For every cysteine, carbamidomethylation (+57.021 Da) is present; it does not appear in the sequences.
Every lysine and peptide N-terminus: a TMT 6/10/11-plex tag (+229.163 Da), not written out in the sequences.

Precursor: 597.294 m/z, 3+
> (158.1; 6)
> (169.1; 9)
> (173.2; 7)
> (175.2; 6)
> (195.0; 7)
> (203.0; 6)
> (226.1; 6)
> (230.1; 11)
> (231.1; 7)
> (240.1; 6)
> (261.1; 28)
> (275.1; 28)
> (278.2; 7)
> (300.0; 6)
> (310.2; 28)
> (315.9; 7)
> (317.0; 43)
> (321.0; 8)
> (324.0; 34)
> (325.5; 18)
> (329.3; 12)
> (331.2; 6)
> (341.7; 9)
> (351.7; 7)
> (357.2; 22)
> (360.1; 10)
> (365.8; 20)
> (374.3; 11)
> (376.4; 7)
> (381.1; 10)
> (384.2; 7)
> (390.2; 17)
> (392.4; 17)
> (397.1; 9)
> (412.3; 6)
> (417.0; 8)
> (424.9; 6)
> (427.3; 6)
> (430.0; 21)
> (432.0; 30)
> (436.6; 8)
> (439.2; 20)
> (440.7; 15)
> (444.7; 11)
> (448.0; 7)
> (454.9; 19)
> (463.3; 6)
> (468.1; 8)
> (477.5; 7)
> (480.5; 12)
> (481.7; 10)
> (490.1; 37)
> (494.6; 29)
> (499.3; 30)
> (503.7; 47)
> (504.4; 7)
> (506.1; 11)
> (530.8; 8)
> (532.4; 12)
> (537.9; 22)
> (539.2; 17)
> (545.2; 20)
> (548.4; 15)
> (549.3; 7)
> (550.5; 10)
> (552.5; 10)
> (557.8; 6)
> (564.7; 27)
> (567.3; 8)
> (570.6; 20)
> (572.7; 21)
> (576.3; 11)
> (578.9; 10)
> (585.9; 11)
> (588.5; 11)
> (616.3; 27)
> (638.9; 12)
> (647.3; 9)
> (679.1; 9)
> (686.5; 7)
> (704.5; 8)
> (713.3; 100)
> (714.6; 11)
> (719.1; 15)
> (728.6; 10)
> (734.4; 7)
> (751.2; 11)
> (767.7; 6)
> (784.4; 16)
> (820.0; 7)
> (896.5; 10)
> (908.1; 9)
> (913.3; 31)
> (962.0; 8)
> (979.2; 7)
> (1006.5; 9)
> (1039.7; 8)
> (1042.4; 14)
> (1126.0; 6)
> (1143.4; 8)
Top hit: S[Phospho]LHTEEAPALDAAR, very high
Elemental formula: C70[13C]4H122N20[15N]O28P | Calculated monoisotopic mass: 1788.8610 Da | Protein match: IQ motif and SEC7 domain-containing protein 1 (IQSEC1, Q6DN90) | Protein positions: 262-275 | Organism: Homo sapiens | Neutral mass: 1788.860 Da
Ions assigned: y7 at 713.3; b6²⁺ at 503.7; y3 at 317.0; b7-H3PO4²⁺ at 490.1; b3²⁺ at 324.0; y9 at 913.3; y4 at 432.0; b3-H3PO4²⁺ at 275.1; p-H3PO4³⁺ at 564.7; y6 at 616.3; y7²⁺ at 357.2; y11²⁺ at 572.7; b5²⁺ at 439.2; y5 at 545.2; b6-H3PO4²⁺ at 454.9; b5-H3PO4²⁺ at 390.2; b7²⁺ or b8-H3PO4²⁺ at 539.2; y8 at 784.4; y10 at 1042.4; b1 at 397.1; b3 at 647.3; b6 at 1006.5; y11 at 1143.4; b2-H3PO4 at 412.3; y1 at 175.2

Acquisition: Sample species: Homo sapiens. Sample details: material: liver biopsy; clinical group: chronic hepatitis C virus infection; treatment: before and after direct-acting antiviral therapy mixed in TMT plex. Measurements were performed with Orbitrap Fusion as the instrument. Low-resolution MS/MS; allow 0.5 m/z on fragment masses.